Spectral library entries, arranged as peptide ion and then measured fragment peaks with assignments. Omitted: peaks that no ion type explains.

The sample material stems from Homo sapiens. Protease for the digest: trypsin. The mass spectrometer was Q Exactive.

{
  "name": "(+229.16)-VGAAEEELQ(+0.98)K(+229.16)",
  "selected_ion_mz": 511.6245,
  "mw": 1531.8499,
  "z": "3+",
  "mz_values": [201.086, 215.139, 230.170, 231.097, 241.081, 243.133, 259.091, 301.243, 329.237, 376.275, 386.259, 429.301, 457.296, 487.307, 500.338, 505.317, 528.333, 618.401, 629.381, 657.375, 747.444, 758.422, 786.417, 887.464, 915.458],
  "intensity_values": [5, 6, 80, 5, 16, 4, 8, 13, 15, 100, 24, 17, 61, 17, 10, 76, 53, 27, 18, 59, 7, 16, 37, 8, 16],
  "ion": ["AE internal", "EL-CO internal", "whole tag", "EE-CO internal", "EE-H2O internal", "EL internal", "EE internal", "a1", "b1", "y1", "b2", "a3", "b3", "y2-H2O", "a4", "y2", "b4", "y3", "a5", "b5", "y4", "a6", "b6", "a7", "b7"]
}
Reliability: confident, 99%